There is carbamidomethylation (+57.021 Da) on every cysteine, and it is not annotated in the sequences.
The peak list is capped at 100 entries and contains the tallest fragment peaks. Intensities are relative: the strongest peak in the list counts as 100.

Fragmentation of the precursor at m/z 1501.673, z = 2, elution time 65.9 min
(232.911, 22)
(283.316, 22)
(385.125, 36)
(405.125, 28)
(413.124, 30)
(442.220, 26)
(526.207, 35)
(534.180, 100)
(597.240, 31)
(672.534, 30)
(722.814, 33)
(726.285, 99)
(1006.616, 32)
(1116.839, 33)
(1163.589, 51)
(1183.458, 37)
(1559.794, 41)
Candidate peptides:
1. (fo)-SHCIAEVENDEMPADLPSLAADFVESK (0.40)
2. something unlisted (0.60)
Measured neutral mass: 3001.331 Da
Peaks accounted for: 385.125 [a3], 413.124 [b3], 526.207 [b4], 597.240 [b5], 726.285 [b6], 1163.589 [y11], 1183.458 [b10], 1559.794 [y15]

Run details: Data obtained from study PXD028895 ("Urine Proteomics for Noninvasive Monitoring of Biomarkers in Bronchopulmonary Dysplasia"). The sample originates from Homo sapiens. Digestion: trypsin. Spectra from Q Exactive, fragmentation method HCD.